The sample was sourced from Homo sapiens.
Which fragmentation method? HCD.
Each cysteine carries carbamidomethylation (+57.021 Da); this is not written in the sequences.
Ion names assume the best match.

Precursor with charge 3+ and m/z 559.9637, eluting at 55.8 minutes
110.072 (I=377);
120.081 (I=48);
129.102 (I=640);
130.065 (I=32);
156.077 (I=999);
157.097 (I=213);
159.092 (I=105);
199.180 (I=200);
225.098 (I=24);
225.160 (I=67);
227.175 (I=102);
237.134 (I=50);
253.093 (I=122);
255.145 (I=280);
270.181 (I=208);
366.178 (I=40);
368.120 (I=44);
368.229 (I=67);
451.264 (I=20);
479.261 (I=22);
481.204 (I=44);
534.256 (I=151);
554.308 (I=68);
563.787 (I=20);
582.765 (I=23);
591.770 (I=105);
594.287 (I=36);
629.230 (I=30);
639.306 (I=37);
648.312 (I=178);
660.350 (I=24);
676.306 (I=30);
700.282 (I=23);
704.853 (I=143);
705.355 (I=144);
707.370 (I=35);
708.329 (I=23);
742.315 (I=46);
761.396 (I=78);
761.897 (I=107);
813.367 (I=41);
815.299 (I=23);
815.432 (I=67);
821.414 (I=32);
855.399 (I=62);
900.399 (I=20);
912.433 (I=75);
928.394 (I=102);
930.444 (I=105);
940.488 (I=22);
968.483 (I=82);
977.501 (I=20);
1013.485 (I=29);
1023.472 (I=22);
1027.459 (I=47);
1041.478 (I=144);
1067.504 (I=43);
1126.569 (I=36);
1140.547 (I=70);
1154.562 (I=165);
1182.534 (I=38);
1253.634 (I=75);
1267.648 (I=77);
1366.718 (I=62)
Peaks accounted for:
110.072  imm. H
120.081  imm. F
129.102  a2
156.077  y1
157.097  b2
159.092  imm. W
199.180  int. LL-CO
225.098  int. DH-CO
227.175  int. LL
237.134  y2-H2O
253.093  int. DH
255.145  y2
270.181  b3
366.178  int. LDH
368.120  int. DHD
368.229  y3
479.261  int. LLDH
481.204  int. LDHD
534.256  y9++
554.308  y4
582.765  y10-H2O++
591.770  y10++
639.306  y11-H2O++
648.312  y11++
704.853  y12++
705.355  y12++ isotope
761.396  y13++
761.897  y13++ isotope
912.433  y8-H2O
930.444  y8
977.501  b10
1067.504  y9
1182.534  y10
Putative IDs:
- GVLLLDHDGGFWLVH (prob. 0.99)
Protein: Deoxyribonuclease-2-alpha (DNASE2, O00115)
Location: 116-130
Neutral mass: 1676.869 Da